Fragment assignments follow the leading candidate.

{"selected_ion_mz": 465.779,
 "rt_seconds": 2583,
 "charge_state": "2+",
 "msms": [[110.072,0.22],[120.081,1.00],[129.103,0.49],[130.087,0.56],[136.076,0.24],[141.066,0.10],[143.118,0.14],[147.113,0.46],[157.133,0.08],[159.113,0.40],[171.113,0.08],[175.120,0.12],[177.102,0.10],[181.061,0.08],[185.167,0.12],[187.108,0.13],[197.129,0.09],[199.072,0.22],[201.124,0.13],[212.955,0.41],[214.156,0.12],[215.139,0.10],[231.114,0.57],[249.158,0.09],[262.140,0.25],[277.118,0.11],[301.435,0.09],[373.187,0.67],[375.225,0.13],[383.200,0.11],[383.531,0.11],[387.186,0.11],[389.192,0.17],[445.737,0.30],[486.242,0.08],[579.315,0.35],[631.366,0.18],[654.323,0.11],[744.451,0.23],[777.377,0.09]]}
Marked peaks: y1-H2O (129.103); y1-NH3 (130.087); y1 (147.113); a2 (159.113); b2 (187.108); y5 (631.366); y6 (744.451)
Rank 1: SVILELEK
Conf.: 0.90
Could also be: none
Molecular formula: C42H75N9O14
Calculated monoisotopic mass: 929.5433 Da
Explained intensity: 27%
Backbone bonds with an ion: 3 of 7
Protein match: Envoplakin (evplb, A0AC58J0P1)
Organism: Danio rerio
Measured neutral mass: 929.543 Da
Order taken from the database: S1-V2, L4-E7

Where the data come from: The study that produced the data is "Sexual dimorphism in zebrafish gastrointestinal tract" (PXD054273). Sample organism: Danio rerio. Recorded for this sample: material: gastrointestinal tract. Proteins were subjected to digestion with trypsin. Acquisition details: instrument Q Exactive HF, fragmentation HCD.